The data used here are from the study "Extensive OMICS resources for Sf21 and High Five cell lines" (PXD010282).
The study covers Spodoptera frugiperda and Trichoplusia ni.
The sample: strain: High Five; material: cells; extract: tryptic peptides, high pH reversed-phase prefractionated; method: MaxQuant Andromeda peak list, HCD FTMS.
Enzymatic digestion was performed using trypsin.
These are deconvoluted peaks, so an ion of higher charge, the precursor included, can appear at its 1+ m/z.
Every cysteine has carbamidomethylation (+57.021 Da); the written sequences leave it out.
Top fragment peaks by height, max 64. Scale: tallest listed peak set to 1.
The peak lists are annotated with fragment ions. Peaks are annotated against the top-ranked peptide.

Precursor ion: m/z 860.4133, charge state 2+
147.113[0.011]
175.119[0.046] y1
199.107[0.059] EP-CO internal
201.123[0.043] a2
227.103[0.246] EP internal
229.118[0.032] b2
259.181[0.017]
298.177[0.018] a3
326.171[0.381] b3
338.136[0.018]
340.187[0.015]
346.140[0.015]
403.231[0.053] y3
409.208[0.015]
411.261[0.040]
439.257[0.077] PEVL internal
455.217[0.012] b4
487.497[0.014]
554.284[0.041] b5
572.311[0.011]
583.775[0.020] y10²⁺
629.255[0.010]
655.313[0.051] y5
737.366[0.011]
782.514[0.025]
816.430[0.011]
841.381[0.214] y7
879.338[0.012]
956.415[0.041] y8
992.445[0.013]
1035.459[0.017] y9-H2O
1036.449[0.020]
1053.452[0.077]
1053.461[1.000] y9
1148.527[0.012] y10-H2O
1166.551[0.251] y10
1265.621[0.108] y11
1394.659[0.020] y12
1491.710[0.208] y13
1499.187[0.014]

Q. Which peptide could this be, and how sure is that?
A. VEPEVLPDGEHDLDR
Probability: 99%

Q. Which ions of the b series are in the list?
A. b2, b3, b4 and b5.

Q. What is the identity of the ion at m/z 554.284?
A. mz=554.284; ion=b5; description=the first 5 residues (VEPEV), charge 1+